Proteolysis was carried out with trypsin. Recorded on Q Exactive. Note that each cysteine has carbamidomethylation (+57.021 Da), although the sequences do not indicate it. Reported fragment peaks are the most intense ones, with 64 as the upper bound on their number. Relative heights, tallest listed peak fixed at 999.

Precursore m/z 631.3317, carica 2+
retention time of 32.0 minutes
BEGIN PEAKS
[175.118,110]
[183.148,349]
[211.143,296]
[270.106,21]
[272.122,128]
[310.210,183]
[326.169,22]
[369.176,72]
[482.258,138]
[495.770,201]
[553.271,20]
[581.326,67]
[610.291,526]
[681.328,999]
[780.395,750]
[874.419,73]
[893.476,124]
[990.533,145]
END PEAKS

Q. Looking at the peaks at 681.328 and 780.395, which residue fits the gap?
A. The gap comes to 99.067. The residue that fits is valine (V), residue mass 99.068.

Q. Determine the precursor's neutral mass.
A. Multiplying (m/z − 1.00728) by 2 gives a neutral mass of 1260.649 Da.

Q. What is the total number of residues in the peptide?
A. Residue count: 13.

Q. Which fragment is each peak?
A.
* 175.118 = y1
* 553.271 = y5
* 610.291 = y6
* 681.328 = y7
* 780.395 = y8
* 893.476 = y9
* 990.533 = y10
* 495.770 = y10²⁺
* 272.122 = b3
* 369.176 = b4
* 482.258 = b5
* 581.326 = b6
* 183.148 = int(PI-CO)
* 211.143 = int(PI)
* 270.106 = int(GDP)
* 310.210 = int(PIV)
* 326.169 = int(DPI)

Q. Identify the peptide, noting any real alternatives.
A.
  VGDPIVAGSAYGR | 99%

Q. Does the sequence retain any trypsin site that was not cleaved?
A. Missed cleavages: none.

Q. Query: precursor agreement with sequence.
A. The calculated m/z equals 631.3304; accordingly, the error equals +2.1 ppm.

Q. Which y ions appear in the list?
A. y1, y5, y6, y7, y8, y9 and y10.